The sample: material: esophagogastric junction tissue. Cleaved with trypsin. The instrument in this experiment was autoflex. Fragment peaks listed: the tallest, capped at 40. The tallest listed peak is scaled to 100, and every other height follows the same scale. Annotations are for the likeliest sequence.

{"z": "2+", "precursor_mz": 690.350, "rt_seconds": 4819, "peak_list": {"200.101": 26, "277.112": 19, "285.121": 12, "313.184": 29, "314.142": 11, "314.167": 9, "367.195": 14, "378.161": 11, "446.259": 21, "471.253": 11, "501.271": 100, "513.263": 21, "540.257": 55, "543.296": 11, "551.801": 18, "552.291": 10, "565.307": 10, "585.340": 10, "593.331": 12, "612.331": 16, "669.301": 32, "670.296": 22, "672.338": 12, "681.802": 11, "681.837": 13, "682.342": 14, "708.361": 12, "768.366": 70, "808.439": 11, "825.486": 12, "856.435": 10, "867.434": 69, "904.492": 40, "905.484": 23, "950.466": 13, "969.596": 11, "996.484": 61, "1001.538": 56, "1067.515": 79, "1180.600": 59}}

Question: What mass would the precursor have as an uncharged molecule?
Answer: 1378.685 Da. Working: subtract the proton mass 1.00728 from the m/z, then multiply by 2.

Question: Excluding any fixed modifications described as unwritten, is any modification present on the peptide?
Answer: Modifications to report: none.

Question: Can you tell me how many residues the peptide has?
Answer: Length: 12 residues.

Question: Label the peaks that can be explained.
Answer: [(200.101, "b2"), (313.184, "b3"), (314.167, "internal LAE"), (367.195, "b4-NH3"), (513.263, "b5"), (540.257, "y4"), (612.331, "b6"), (669.301, "y5"), (681.837, "precursor-NH3++"), (682.342, "precursor-NH3++ isotope"), (768.366, "y6"), (867.434, "y7"), (996.484, "y8"), (1067.515, "y9"), (1180.600, "y10")]

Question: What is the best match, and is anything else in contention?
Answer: AQLAEVVESMFR, 99%

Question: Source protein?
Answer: Dual oxidase 1 (DUOX1, Q9NRD9), residues 894 to 905; the same sequence is also encoded elsewhere (other genes: 1).

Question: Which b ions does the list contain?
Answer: b2, b3, b5 and b6.

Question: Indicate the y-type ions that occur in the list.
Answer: y4, y5, y6, y7, y8, y9 and y10.

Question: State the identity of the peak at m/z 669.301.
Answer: At m/z 669.301: y5, corresponding to the last 5 residues (ESMFR), charge 1+.